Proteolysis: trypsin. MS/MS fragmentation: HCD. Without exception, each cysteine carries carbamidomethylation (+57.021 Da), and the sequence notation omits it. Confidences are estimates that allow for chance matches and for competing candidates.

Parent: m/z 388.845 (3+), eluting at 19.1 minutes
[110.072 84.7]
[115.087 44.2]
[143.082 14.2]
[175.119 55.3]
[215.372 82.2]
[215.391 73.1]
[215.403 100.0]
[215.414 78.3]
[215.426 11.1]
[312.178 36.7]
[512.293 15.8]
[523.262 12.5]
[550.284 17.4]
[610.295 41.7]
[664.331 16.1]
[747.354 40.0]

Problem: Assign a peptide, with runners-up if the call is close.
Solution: AAQM[Oxidation]HSGYQR
Estimated probability: 0.99

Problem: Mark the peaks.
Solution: 175.12: y_1, 523.26: y_4, 610.30: y_5, 747.35: y_6, 143.08: b_2, 115.09: a_2, 110.07: imm. H

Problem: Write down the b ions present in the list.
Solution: b2.

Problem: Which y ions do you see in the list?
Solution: y1, y4, y5 and y6.

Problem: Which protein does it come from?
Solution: RNA-binding protein 14 (RBM14, Q96PK6, Homo sapiens), residues 658 to 667.